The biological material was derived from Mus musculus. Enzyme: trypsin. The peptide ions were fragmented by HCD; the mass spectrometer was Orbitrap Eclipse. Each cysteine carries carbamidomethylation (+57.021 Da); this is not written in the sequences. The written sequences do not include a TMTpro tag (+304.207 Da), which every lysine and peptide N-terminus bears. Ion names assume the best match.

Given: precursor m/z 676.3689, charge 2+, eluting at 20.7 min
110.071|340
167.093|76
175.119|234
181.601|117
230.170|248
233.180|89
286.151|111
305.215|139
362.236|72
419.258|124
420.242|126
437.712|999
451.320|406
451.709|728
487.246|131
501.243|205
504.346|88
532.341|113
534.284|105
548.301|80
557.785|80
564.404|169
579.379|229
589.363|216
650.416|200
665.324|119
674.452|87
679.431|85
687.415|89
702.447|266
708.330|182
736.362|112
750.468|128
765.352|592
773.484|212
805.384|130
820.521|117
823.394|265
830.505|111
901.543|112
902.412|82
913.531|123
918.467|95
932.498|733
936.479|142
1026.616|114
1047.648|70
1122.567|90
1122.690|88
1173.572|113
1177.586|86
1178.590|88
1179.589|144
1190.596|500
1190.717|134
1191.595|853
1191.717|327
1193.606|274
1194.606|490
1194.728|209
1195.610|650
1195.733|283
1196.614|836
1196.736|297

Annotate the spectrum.
175.119 -> y(1)+ | 687.415 -> y(6)+ | 932.498 -> y(8)+ | 420.242 -> b(1)+ | 534.284 -> b(2)+ | 665.324 -> b(3)+ | 736.362 -> b(4)+ | 823.394 -> b(5)+ | 936.479 -> b(6)+ | 286.151 -> y(2)-NH3+ | 805.384 -> b(5)-H2O+ | 918.467 -> b(6)-H2O+ | 305.215 -> intact tag

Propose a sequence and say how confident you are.
DNMASLIQR (confident)

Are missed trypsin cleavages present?
The peptide contains none.